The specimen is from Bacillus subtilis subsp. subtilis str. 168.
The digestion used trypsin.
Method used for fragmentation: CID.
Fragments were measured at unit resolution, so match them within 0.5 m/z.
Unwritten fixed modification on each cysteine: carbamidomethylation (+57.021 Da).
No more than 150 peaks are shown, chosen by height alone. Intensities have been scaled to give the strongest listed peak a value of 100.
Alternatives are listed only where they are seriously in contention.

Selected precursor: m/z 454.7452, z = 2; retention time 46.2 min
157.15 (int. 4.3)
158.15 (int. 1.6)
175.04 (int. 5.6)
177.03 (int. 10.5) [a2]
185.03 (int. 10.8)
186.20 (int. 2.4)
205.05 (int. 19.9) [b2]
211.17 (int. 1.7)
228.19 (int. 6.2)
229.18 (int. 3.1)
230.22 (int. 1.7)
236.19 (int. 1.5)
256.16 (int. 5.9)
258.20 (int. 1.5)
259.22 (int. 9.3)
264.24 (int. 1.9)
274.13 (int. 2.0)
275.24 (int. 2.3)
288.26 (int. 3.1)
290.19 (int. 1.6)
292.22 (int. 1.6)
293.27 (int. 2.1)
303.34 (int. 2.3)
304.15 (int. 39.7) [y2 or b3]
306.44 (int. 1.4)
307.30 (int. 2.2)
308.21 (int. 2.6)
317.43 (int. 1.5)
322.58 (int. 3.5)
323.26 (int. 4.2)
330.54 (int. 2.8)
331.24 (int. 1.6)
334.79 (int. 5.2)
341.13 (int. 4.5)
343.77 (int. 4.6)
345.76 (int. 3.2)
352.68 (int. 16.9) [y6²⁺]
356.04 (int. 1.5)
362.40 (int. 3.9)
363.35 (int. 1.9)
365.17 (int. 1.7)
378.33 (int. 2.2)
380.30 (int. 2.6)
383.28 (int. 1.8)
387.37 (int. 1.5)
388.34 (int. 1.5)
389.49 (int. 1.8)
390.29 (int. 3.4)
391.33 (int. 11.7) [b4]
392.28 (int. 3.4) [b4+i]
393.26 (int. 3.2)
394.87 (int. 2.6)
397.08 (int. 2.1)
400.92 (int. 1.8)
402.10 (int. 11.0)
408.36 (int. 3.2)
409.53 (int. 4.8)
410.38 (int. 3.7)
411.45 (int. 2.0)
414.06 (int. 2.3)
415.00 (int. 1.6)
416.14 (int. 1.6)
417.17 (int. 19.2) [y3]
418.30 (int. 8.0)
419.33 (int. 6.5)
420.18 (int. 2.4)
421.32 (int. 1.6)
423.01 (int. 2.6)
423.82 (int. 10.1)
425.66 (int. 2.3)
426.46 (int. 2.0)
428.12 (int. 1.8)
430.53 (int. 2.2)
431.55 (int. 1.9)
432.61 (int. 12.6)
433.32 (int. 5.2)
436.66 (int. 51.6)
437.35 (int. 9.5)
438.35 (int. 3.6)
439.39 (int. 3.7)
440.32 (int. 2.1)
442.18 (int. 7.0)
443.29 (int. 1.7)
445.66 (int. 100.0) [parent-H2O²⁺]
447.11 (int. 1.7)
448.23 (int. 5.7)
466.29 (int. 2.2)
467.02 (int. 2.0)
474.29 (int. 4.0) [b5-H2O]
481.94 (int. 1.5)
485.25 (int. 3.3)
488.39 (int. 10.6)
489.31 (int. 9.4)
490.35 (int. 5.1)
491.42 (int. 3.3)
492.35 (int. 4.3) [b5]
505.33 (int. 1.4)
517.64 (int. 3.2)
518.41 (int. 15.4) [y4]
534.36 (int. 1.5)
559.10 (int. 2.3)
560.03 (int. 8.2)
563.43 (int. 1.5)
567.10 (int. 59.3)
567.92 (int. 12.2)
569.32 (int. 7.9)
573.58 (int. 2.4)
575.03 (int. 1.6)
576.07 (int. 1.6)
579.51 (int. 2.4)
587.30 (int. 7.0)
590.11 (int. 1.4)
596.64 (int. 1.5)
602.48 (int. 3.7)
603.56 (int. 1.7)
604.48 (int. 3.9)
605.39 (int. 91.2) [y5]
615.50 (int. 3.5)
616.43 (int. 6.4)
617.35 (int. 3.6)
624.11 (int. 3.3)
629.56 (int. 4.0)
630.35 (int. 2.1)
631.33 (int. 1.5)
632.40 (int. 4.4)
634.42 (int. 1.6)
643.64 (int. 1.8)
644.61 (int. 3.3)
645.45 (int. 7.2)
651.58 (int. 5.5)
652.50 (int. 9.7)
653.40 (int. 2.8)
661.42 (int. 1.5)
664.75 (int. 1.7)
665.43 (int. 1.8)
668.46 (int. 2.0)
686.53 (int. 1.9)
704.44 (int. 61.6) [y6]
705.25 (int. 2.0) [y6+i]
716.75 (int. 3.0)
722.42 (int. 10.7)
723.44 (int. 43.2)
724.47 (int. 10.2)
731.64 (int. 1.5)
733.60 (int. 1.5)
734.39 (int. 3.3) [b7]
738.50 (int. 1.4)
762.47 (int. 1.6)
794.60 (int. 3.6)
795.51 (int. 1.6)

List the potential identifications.
GFVSTIER
Probability correct: 98%

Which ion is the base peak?
m/z 445.66 is identified as parent-H2O²⁺, representing the whole peptide after loss of water.

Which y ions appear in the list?
y3, y4, y5 and y6.